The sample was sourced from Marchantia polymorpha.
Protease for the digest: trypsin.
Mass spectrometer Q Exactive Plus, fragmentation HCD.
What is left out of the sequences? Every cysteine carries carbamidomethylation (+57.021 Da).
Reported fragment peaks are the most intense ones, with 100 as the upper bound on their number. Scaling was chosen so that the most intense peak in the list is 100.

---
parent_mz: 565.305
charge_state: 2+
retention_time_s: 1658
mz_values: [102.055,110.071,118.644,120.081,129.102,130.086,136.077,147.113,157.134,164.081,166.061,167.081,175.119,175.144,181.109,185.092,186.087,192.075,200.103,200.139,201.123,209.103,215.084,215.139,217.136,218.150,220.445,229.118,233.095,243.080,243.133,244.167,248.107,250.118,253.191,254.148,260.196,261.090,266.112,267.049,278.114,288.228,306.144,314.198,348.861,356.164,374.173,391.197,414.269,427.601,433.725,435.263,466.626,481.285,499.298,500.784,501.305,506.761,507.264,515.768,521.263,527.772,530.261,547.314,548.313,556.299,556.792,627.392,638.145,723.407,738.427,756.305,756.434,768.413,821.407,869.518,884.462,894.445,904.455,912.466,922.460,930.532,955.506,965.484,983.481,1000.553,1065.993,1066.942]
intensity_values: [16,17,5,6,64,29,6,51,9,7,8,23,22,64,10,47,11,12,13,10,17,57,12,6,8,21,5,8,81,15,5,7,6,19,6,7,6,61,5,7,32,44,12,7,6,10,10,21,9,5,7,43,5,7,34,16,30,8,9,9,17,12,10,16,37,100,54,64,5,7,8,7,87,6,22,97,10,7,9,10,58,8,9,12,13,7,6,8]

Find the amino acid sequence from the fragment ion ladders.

The 2+ precursor ion, m/z 565.305, has neutral mass 1128.595 Da.

y series, C-terminal residue first, counted from water plus a proton (19.018):
y1 147.113: +128.095 = K
y2 218.150: +71.037 = A
y4 414.269: +196.119 = possibly P + V
y6 627.392: +213.123 = possibly G + R, or N + V
y7 756.434: +129.042 = E
y8 869.518: +113.084 = L/I
y9 1000.553: +131.035 = M
Step from the last y ion to MH+: 129.05 = E

b ions: N-terminus first, starting mass one proton (1.007):
b2 261.090: +260.083 = possibly E + M
b3 374.173: +113.083 = L/I
b(n) 912.466: +538.293 = a gap of unknown composition
Whole peptide (MH+, less water) minus the last b ion: 199.13 = possibly A + K

The steps fix EMLE<gap 213.123><gap 196.119>AK, where a mass stands for residues that they leave open. Read L as L or I.

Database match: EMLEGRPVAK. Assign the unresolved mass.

Gap 213.123 -> GR (213.123)
Gap 196.119 -> PV (196.121)
Peptide mass: 1128.596 Da (calculated).

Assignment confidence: confident, 99%
Ion assignments: a1 at 102.06, y1-H2O at 129.10, y1-NH3 at 130.09, y1 at 147.11, y2-H2O at 200.14, y2-NH3 at 201.12, internal LE-CO at 215.14, y2 at 218.15, a2 at 233.10, b2-H2O at 243.08, internal LE at 243.13, b2 at 261.09, y6++ at 314.20, b3-H2O at 356.16, b3 at 374.17, y4 at 414.27, y8++ at 435.26, y9++ at 500.78, p-H2O++ at 556.30, p-NH3++ at 556.79, y6 at 627.39, y7-H2O at 738.43, y7 at 756.43, y8 at 869.52, a8 at 884.46, b8-H2O at 894.45, b8 at 912.47, b9-H2O at 965.48, y9 at 1000.55